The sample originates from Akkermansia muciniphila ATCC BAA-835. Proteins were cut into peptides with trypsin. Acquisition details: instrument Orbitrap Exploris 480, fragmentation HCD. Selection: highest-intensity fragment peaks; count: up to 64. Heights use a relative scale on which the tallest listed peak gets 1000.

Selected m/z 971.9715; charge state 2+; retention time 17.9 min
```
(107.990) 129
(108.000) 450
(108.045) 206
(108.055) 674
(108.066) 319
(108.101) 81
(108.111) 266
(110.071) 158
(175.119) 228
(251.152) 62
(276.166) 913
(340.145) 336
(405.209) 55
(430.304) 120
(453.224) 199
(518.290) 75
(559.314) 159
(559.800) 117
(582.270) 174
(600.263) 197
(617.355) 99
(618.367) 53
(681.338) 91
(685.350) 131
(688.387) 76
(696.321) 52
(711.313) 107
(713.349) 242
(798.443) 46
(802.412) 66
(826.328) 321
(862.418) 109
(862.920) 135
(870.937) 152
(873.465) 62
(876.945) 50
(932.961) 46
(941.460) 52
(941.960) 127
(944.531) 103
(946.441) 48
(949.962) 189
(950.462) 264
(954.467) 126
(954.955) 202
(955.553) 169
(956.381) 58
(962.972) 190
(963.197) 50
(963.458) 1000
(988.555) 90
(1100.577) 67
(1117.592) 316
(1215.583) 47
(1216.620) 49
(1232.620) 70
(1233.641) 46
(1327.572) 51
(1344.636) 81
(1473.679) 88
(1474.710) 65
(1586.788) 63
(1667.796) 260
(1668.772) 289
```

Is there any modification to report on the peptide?
No modification to report.

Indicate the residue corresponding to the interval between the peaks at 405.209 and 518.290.
Here the gap is 113.081, a match for leucine or isoleucine (L/I) with its residue mass of 113.084.

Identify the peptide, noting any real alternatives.
MAHLEEDENTRVLETR - secure

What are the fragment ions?
175.119 [y1 +R], 276.166 [y2 +T], 405.209 [y3 +E], 518.290 [y4 +L], 617.355 [y5 +V], 988.555 [y8 +NTR], 1117.592 [y9 +E], 1232.620 [y10 +D], 681.338 [y11(2+) +E], 802.412 [y13(2+) +LE], 870.937 [y14(2+) +H], 340.145 [b3 +MAH], 453.224 [b4 +L], 582.270 [b5 +E], 711.313 [b6 +E], 826.328 [b7 +D], 1667.796 [b14], 1100.577 [y9-NH3], 1215.583 [y10-NH3], 1344.636 [y11-NH3], 1473.679 [y12-NH3], 1586.788 [y13-NH3], 862.418 [y14-NH3(2+)], 962.972 [precursor-H2O(2+)], 963.458 [precursor-NH3(2+)], 251.152 [internal-HL], 110.071 [immonium H], 862.920 [y14-NH3(2+) 13C]

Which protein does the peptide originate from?
Disulfide bond chaperones of the HSP33 family-like protein (Amuc_1025, B2UQW6), residues 188 to 203.

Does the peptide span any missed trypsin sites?
1 missed: after R11.

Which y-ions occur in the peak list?
y1, y2, y3, y4, y5, y8, y9, y10, y11, y13 and y14.